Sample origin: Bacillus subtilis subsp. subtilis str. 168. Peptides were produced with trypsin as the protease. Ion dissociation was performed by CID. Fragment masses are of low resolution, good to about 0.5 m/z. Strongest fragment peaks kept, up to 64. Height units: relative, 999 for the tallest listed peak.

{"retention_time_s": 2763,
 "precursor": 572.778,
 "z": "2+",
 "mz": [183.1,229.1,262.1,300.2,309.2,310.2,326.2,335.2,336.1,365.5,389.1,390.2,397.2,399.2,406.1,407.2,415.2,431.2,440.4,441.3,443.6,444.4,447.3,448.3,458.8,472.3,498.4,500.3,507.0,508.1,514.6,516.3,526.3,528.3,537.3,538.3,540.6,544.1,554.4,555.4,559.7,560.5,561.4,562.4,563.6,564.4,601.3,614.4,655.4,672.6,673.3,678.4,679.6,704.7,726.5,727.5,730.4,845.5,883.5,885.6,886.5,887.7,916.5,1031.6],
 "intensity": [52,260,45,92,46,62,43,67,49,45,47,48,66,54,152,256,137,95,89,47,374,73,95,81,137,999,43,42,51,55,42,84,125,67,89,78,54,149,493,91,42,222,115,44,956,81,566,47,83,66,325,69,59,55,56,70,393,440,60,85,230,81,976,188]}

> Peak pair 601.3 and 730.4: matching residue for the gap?
Observed difference: 129.1. Matching residue: glutamate (E). Residue mass: 129.0.

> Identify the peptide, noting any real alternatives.
IDADEEPLSR
How sure: firm, 99%

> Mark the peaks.
472.3 [y4], 916.5 [y8], 563.6 [precursor-H2O^2], 601.3 [y5], 845.5 [y7], 730.4 [y6], 673.3 [b6], 229.1 [b2], 1031.6 [y9], 544.1 [b5], 458.8 [y8^2], 415.2 [b4], 526.3 [b5-H2O], 300.2 [b3], 516.3 [y9^2 or a5], 397.2 [b4-H2O], 883.5 [b8], 262.1 [y2]

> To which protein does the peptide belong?
Uncharacterized protein YebC (yebC, O34341), residues 19 to 28.

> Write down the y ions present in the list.
y2, y4, y5, y6, y7, y8 and y9.